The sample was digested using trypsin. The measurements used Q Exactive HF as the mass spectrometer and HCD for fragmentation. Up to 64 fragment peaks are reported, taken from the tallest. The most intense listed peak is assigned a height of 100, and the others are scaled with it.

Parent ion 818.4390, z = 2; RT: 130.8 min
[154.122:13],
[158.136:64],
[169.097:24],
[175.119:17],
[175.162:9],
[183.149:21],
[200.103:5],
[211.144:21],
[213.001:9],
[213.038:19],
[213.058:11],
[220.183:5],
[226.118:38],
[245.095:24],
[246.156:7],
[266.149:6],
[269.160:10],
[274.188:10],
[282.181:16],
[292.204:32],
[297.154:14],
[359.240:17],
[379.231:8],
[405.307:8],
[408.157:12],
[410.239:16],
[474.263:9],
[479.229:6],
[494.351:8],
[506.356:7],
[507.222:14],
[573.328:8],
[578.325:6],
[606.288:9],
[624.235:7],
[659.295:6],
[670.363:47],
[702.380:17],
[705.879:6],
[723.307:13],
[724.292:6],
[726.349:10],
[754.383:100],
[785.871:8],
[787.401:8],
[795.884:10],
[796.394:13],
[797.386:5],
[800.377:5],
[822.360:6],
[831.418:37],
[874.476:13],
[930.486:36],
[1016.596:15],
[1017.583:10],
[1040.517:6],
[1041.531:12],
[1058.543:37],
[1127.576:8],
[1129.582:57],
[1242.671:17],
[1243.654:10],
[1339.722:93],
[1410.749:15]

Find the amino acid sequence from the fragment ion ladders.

The neutral mass of the precursor (m/z 818.4390, 2+) is 1634.863 Da.

Starting from water plus a proton (19.018), the y series reads from the C-terminus:
y1 175.119: +156.101 = R
y2 246.156: +71.037 = A
y3 359.240: +113.084 = L/I
y4 474.263: +115.023 = D
y5 573.328: +99.065 = V
y6 702.380: +129.052 = E
y7 831.418: +129.038 = E
y8 930.486: +99.068 = V
y9 1058.543: +128.057 = Q
y10 1129.582: +71.039 = A
y11 1242.671: +113.089 = L/I
y12 1339.722: +97.051 = P
y13 1410.749: +71.027 = A
Subtract the last y ion from the whole peptide (MH+): 225.12 = tentatively P + Q, order unknown

The b ions, taken from the N-terminus, build up from a proton (1.007):
b? 226.118: +225.111 = tentatively P + Q, order unknown
b? 297.154: +71.036 = A
b? 578.325: +281.171 = a gap (residues unknown)

So far the sequence reads <225.111>APLAQVEEVDLAR, with masses in place of the unread parts. L is written for L/I.

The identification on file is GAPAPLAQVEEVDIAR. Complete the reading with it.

GAP weighs 225.111, for the gap of 225.111.
The whole peptide comes to 1634.863 Da, against 1634.863 measured.

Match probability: 99%
Matched peaks: 169.097 internal AP | 175.119 y(1) | 183.149 internal PL-28 | 200.103 internal AQ | 211.144 internal PL | 226.118 b(3) | 246.156 y(2) | 266.149 internal PAP | 269.160 a(4) | 282.181 internal APL | 297.154 b(4) | 359.240 y(3) | 379.231 internal PAPL | 410.239 internal PLAQ | 474.263 y(4) | 573.328 y(5) | 578.325 b(7) | 670.363 y(12)^2 | 702.380 y(6) | 705.879 y(13)^2 | 831.418 y(7) | 930.486 y(8) | 1041.531 y(9)-17 | 1058.543 y(9) | 1129.582 y(10) | 1242.671 y(11) | 1339.722 y(12) | 1410.749 y(13)